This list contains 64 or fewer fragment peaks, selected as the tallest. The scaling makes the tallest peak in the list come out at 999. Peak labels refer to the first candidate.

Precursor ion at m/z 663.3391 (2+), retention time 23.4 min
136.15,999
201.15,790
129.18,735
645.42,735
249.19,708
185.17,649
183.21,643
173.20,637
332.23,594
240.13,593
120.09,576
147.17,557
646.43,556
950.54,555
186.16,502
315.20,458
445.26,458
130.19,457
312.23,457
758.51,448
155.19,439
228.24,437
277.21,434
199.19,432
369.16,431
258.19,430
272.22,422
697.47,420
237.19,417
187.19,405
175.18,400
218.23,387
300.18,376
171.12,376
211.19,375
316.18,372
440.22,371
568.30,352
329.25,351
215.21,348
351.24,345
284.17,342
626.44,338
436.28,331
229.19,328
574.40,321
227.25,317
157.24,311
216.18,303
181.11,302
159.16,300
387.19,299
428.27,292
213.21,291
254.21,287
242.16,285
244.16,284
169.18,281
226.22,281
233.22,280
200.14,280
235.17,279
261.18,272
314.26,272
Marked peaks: y1 147.17 | y2 218.23 | y3 332.23 | y4 445.26 | y5 574.40 | y6 645.42 | y7 758.51 | b2 183.21 | b3 312.23 | b4 440.22 | b5 568.30 | y1-H2O 129.18 | y3-H2O 314.26 | y4-NH3 428.27 | a2 155.19 | a3 284.17
Putative peptide: [Gln->pyro-Glu]-QAEQQLAEINAK - 99%
Modifications: cyclisation to pyroglutamate on the N-terminus; Formula: C56H92N16O21; Precursor mass error: +1.0 ppm; Bonds covered: 10 of 11; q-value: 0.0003; From protein: Myosin heavy chain, non-muscle isoform X1 (412092, A0A7M7GY82); Species: Apis mellifera; Observed mass: 1324.664 Da; Order not fixed by the main ion series: Q1-A2

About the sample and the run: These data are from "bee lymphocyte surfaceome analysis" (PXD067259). Source organism: Apis mellifera. Recorded for this sample: material: hemocytes; extract: cell-surface tryptic shaving peptides. Protease used: trypsin. These are HCD spectra acquired on Orbitrap Exploris 240. MS2 resolution: low (0.5 m/z tolerance).